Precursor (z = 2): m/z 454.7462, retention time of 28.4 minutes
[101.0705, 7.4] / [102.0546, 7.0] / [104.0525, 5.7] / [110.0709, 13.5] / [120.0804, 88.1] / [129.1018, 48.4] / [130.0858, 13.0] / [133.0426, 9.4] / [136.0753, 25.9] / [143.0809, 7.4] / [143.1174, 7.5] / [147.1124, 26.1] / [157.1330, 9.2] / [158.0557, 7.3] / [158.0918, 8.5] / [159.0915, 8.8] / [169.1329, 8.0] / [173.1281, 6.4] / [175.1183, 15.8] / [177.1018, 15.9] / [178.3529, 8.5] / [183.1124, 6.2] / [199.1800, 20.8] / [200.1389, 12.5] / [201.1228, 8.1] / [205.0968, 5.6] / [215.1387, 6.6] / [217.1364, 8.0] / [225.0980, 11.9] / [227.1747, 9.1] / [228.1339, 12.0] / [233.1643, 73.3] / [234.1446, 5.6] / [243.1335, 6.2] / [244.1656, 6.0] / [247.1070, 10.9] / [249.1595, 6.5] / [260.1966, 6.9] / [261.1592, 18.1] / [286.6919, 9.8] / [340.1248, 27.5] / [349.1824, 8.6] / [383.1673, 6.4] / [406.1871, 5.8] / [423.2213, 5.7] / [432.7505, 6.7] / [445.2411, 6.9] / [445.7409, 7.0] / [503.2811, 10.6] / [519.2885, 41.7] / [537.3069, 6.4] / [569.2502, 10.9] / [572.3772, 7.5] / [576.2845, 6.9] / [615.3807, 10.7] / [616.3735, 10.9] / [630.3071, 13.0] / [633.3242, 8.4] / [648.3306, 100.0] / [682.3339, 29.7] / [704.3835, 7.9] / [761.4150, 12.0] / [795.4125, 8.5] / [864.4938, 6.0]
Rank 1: FLEGLSSR
Match probability: 55%
Not ruled out: FLERESK (prob. 30%); FLEESRK (prob. 10%)
The evidence is split between these peptides.
Neutral mass: 907.478 Da
Peak assignments (first sequence): y1 at 175.1183, y3 at 349.1824, y5 at 519.2885, y6 at 648.3306, y7 at 761.4150, b2 at 261.1592, y1-NH3 at 158.0918, y4-NH3 at 445.2411, a2 at 233.1643, p-H2O++ at 445.7409, imm(E) at 102.0546, imm(F) at 120.0804

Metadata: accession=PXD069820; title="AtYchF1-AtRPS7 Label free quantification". Organism(s): Arabidopsis thaliana. Experimental condition: material: whole seedlings; time: 11 days old. The protease here was trypsin. The peptide ions were fragmented by HCD; the mass spectrometer was Orbitrap Fusion Lumos.